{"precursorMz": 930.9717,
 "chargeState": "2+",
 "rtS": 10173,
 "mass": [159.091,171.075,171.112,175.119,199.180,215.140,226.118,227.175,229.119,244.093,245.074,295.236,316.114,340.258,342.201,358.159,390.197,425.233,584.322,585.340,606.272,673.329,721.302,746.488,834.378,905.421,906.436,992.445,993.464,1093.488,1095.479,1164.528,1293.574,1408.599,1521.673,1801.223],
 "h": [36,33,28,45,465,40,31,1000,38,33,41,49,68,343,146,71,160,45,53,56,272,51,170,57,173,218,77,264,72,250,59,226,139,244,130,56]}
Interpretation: ILLLDEATSALDNESEK
Conf.: uncertain
Alternative assignments: ILLLDEATSALDSENEK (outside chance)
Precursor neutral mass: 1859.929 Da
Fragment ions under the best match:
| m/z | ion |
|---|---|
| 199.180 | a(2) |
| 227.175 | b(2) |
| 229.119 | int LD |
| 244.093 | int NE |
| 245.074 | int DE |
| 316.114 | int DEA |
| 340.258 | b(3) |
| 342.201 | int LLD |
| 358.159 | int LDE |
| 606.272 | y(5) |
| 721.302 | y(6) |
| 834.378 | y(7) |
| 905.421 | y(8) |
| 992.445 | y(9) |
| 1093.488 | y(10) |
| 1164.528 | y(11) |
| 1293.574 | y(12) |
| 1408.599 | y(13) |
| 1521.673 | y(14) |

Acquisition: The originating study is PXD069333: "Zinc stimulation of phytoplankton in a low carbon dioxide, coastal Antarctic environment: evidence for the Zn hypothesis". Shipboard incubation experiments with natural coastal Antarctic phytoplankton communities tested whether zinc, iron and vitamin B12 limit growth. Seawater was amended with iron, zinc, B12, combinations, or the iron chelator desferrioxamine B, and the biomass was analysed by metaproteomics to detect zinc and iron stress proteins. Sample details: organism: marine phytoplankton community (marine metagenome); material: seawater particulate biomass on GFF filter; setting: coastal Antarctic surface ocean, shipboard incubation. The enzyme used for digestion was trypsin. For these measurements the instrument was Orbitrap Fusion.